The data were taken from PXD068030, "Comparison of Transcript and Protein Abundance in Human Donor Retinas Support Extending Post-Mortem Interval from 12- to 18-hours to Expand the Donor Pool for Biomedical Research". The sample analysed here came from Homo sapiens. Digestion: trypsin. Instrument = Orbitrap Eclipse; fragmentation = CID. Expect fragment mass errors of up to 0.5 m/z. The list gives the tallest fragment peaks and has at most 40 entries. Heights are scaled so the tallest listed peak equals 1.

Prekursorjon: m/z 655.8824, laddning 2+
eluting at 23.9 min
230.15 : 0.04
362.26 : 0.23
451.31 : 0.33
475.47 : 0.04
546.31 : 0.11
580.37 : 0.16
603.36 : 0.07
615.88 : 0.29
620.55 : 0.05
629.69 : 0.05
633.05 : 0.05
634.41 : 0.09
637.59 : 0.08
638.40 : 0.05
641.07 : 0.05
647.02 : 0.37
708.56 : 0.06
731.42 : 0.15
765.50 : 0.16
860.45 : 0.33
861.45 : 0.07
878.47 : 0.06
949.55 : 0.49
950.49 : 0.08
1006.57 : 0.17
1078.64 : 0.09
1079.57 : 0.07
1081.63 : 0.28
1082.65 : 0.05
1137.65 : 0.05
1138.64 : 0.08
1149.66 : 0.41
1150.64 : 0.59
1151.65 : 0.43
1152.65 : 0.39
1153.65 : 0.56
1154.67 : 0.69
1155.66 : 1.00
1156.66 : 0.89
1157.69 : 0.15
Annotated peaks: y1 +K[+304.2071] = 451.31; y2 +E = 580.37; y3 +Q = 708.56; y4 +G = 765.50; y6 +PS = 949.55; y6++ = 475.47; b1 +[+304.2071]-G = 362.26; b3 +PS = 546.31; b4 +G = 603.36; b5 +Q = 731.42; b6 +E = 860.45; p-H2O++ = 647.02; b6 13C = 861.45; y6 13C = 950.49
Possible sequences:
* [+304.2071]-GPSGQEK[+304.2071] (confidence 0.99)
PTMs: a TMTpro tag on the N-terminus and a TMTpro tag on K7
Precursor error: +1.2 ppm
Matched intensity: 28%
Backbone bonds with an ion: 5 of 6
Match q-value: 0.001
Taxon: Homo sapiens
Neutral mass: 1309.750 Da
Order not fixed by the main ion series: P2-S3